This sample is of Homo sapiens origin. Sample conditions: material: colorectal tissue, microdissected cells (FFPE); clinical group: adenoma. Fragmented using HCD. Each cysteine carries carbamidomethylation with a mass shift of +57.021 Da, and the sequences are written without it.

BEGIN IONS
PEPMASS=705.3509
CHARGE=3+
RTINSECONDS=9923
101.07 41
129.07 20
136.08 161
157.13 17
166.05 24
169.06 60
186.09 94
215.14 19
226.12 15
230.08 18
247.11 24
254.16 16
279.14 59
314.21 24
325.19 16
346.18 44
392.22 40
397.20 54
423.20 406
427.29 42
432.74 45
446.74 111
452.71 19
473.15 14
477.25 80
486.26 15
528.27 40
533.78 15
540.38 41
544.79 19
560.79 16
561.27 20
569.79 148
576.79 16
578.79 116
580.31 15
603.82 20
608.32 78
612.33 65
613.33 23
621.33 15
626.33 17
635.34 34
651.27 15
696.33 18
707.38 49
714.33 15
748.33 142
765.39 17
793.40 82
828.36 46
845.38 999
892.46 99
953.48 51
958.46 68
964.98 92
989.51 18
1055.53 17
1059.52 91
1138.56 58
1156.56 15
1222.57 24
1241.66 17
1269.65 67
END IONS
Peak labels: 845.38 is y7 | 423.20 is y7(2+) | 136.08 is immonium Y | 569.79 is b10-H2O(2+) | 748.33 is y6 | 578.79 is b10(2+) | 446.74 is b8(2+) | 892.46 is b8 | 186.09 is b2 | 964.98 is y16(2+) | 1059.52 is y9 | 793.40 is b7 | 608.32 is internal PREPQ | 958.46 is y8 | 1269.65 is b11 | 169.06 is b2-NH3 | 1138.56 is b10-H2O | 397.20 is b7(2+) | 707.38 is internal PREPQV | 828.36 is y7-NH3 | 101.07 is immonium Q | 528.27 is b9(2+) | 635.34 is b11(2+) | 1222.57 is y10 | 215.14 is internal TL | 1241.66 is a11 | 1055.53 is b9 | 626.33 is b11-H2O(2+) | 254.16 is internal PR | 325.19 is internal PQV | 226.12 is internal QP | 1156.56 is b10 | 651.27 is y5
Candidate peptides: {"GQPREPQVYTLPPSREEM": 0.90}
Theoretical neutral mass: 2113.0262 Da
Residues whose order the peaks leave open: G1-Q2, P3-Q7, S14-M18